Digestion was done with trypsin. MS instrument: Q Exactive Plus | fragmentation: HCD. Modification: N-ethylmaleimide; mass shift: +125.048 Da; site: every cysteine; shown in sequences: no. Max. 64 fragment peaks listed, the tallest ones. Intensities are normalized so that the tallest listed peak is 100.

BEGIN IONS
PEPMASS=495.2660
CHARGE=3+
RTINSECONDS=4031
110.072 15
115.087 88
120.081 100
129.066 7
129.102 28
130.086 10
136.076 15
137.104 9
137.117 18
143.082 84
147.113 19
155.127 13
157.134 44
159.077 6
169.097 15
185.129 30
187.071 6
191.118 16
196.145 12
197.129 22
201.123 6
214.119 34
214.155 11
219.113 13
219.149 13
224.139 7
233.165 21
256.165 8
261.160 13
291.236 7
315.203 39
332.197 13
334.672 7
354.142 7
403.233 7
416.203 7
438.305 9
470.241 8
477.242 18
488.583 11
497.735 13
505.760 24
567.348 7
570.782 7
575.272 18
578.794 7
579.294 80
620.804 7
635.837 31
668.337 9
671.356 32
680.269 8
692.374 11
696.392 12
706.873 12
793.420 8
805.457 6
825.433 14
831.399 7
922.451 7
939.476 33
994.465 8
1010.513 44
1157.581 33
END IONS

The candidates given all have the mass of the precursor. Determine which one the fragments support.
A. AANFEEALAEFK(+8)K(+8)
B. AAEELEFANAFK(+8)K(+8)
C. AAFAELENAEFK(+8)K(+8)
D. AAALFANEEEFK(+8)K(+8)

D - AAALFANEEEFK(+8)K(+8). Matched b and y ion counts: 7 for A, 6 for B, 7 for C and 17 for D.

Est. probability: 99%
Fragment annotation:
a2	115.087
Imm-F	120.081
y1-H2O	137.117
b2	143.082
y1	155.127
internal-AL-CO	157.134
internal-AL	185.129
internal-FA-CO	191.118
b3	214.119
internal-FA	219.113
internal-LF-CO	233.165
internal-AAL	256.165
internal-LF	261.160
y2	291.236
internal-ALF	332.197
internal-AALF	403.233
y3	438.305
y7 2+	470.241
y8 2+	505.760
y4	567.348
y9-NH3 2+	570.782
y9 2+	579.294
y10 2+	635.837
y11 2+	671.356
y5	696.392
y12 2+	706.873
y6	825.433
y7-NH3	922.451
y7	939.476
y8	1010.513
y9	1157.581